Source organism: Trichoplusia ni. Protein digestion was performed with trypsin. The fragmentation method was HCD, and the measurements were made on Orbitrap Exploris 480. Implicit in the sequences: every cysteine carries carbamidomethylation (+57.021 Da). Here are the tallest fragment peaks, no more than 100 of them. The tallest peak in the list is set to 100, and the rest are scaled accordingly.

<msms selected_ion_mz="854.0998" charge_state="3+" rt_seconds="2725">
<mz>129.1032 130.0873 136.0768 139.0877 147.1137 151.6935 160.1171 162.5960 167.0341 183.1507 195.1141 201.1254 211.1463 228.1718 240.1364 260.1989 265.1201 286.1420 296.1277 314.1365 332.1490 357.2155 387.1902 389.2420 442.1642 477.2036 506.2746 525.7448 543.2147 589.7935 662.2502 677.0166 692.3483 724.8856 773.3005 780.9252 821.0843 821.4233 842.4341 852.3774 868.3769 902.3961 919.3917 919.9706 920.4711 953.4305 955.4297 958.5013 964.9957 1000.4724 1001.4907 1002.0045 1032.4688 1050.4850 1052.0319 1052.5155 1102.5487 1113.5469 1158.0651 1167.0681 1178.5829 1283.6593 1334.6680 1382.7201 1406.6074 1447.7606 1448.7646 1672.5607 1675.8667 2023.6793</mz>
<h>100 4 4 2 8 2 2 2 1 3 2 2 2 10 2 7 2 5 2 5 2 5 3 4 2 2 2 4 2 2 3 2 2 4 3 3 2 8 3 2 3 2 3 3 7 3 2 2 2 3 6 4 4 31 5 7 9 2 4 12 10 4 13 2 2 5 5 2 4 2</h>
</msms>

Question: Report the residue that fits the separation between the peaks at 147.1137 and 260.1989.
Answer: The match is leucine or isoleucine (L/I): gap 113.0852, residue mass 113.0841.

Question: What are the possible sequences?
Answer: VKETTYYDILGVKPTCTSDELK, 0.99

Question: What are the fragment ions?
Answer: 129.1032 = y1-H2O, 1050.4850 = y9, 1334.6680 = y12, 1167.0681 = y20 2+, 1178.5829 = y10, 228.1718 = b2, 1102.5487 = y19 2+, 147.1137 = y1, 260.1989 = y2, 920.4711 = y16 2+ isotope, 1448.7646 = y13 isotope, 357.2155 = b3, 1447.7606 = y13, 1052.0319 = y18 2+, 314.1365 = int(ETT-H2O), 1283.6593 = b11, 136.0768 = immonium Y, 130.0873 = y1-NH3, 1032.4688 = y9-H2O, 389.2420 = y3, 1675.8667 = y15, 525.7448 = y9 2+, 1158.0651 = y20-H2O 2+, 780.9252 = y14 2+, 919.9706 = y16 2+, 662.2502 = int(PTCTSD), 953.4305 = y8, 1000.4724 = b8, 211.1463 = b2-NH3, 1113.5469 = b9, 332.1490 = int(ETT), 589.7935 = y10 2+, 442.1642 = int(YYD), 821.0843 = y21 3+, 692.3483 = y6, 265.1201 = int(TY), 852.3774 = y7, 1382.7201 = b12, 543.2147 = int(TYYD)